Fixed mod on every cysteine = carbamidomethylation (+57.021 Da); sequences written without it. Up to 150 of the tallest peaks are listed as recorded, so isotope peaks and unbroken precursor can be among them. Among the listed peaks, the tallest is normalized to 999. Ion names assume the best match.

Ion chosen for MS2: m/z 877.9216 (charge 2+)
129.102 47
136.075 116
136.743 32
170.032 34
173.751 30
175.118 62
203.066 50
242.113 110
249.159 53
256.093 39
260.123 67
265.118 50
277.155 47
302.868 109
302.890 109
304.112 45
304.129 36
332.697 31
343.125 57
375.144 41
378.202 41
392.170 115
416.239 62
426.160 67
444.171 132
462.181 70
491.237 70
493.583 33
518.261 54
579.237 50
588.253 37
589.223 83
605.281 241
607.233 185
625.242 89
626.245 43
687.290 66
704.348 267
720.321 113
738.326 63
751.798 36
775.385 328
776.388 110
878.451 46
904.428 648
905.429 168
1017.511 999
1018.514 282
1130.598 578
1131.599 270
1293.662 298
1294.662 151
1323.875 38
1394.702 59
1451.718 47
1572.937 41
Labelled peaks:
136.075 imm. Y
175.118 y1
203.066 b2
242.113 TGT-H2O internal
249.159 YI-CO internal
260.123 TGT internal
265.118 TY internal
277.155 YI internal
304.112 b3
343.125 b4-H2O
375.144 y3-NH3
378.202 TYI internal
392.170 y3
444.171 b5-H2O
462.181 b5
491.237 y4
588.253 y5-NH3
605.281 y5
607.233 b6-H2O
625.242 b6
626.245 b6 iso1
704.348 y6
720.321 b7-H2O
738.326 b7
775.385 y7
776.388 y7 iso1
904.428 y8
905.429 y8 iso1
1017.511 y9
1018.514 y9 iso1
1130.598 y10
1131.599 y10 iso1
1293.662 y11
1294.662 y11 iso1
1394.702 y12
1451.718 y13
Best candidate: SDTGTYIIEAVNVCGR - firm, 99%
Calculated monoisotopic mass: 1753.8305 Da; Explained intensity: 85%; Protein's organism: Mus musculus; Order taken from the database: S1-D2, C14-G15

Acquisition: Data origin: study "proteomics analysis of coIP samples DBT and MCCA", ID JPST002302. The specimen is from Mus musculus. Sample conditions: genotype: wild type; treatment: anti-MCCA antibody pull-down. Digestion protease: trypsin. Acquired on Q Exactive with HCD.